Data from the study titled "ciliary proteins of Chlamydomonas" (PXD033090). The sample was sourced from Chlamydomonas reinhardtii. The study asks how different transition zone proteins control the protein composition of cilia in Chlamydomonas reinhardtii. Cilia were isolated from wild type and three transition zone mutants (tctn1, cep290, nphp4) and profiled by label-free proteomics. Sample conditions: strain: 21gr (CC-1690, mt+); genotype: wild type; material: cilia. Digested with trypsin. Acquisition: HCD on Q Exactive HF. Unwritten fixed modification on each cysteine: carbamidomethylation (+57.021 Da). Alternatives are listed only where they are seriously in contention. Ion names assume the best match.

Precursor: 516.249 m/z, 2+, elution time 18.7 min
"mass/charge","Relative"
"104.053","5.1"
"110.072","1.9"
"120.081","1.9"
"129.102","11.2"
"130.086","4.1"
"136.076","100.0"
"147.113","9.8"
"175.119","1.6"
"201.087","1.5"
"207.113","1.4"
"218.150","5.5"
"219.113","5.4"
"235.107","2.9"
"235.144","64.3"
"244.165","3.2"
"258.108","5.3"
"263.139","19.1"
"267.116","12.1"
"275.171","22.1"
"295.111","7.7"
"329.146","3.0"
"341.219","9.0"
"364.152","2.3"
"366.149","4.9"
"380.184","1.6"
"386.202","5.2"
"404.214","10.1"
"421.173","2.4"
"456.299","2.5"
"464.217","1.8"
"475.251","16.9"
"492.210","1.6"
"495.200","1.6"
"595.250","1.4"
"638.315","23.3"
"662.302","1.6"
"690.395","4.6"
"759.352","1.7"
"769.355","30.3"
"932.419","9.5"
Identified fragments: 147.113: y(1)+ +K, 218.150: y(2)+ +A, 275.171: y(3)+ +G, 404.214: y(4)+ +E, 475.251: y(5)+ +A, 638.315: y(6)+ +Y, 769.355: y(7)+ +M, 932.419: y(8)+ +Y, 263.139: b(2)+ +VY, 129.102: y(1)-H2O+, 130.086: y(1)-NH3+, 386.202: y(4)-H2O+, 235.144: a(2)+, 201.087: int(AE), 207.113: int(YA-CO), 235.107: int(YA), 258.108: int(AEG), 267.116: int(YM-CO), 295.111: int(YM), 329.146: int(AEGA), 364.152: int(YAE), 366.149: int(MYA), 421.173: int(YAEG), 104.053: imm. M, 136.076: imm. Y
Likeliest peptide: VYMYAEGAK, probability 99%
Explained intensity: 90% | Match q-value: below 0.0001 | Source protein: Uncharacterized protein (CHLRE_11g467561v5, A8JF23) | Location: 122-130 | Species: Chlamydomonas reinhardtii | Precursor neutral mass: 1030.483 Da | Order not fixed by the main ion series: none